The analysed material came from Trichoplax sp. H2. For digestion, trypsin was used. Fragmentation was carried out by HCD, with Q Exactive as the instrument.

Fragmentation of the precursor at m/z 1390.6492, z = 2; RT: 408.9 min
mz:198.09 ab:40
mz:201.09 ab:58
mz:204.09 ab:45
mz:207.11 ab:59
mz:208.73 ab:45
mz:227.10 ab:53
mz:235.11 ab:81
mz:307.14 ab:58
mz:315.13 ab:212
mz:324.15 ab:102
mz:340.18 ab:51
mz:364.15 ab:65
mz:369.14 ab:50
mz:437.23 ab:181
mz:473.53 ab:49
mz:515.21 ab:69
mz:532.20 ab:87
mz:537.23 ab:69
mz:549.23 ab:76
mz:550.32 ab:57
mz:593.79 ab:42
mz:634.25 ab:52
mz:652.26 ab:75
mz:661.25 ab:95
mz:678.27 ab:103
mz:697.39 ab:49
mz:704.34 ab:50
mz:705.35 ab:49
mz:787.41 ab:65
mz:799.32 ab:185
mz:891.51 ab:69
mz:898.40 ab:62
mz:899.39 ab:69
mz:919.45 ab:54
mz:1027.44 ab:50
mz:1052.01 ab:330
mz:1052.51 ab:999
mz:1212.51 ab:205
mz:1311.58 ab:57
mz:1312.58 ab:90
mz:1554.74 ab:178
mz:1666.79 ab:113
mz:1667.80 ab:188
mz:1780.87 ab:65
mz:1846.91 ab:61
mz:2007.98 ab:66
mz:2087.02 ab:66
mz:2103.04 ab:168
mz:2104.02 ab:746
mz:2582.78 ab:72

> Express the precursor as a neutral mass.
Using (m/z − 1.00728) × 2, the mass is 2779.284 Da.

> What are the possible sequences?
YAENAEPPEIIELVNAEVFDETC[+57.0215]K
Probability correct: 99%

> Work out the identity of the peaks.
mz,ion
307.14,y2
537.23,y4
652.26,y5
799.32,y6
898.40,y7
1027.44,y8
1212.51,y10
1311.58,y11
1666.79,y14
2103.04,y18
1052.01,y18^2+
235.11,b2
364.15,b3
549.23,b5
678.27,b6
634.25,y5-H2O
532.20,b5-NH3
661.25,b6-NH3
207.11,a2
315.13,int. AEN
324.15,int. EPP
340.18,int. PEI
437.23,int. PPEI
550.32,int. PPEII
899.39,y7 isotope
1312.58,y11 isotope
1667.80,y14 isotope

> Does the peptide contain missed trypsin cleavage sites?
The peptide contains none.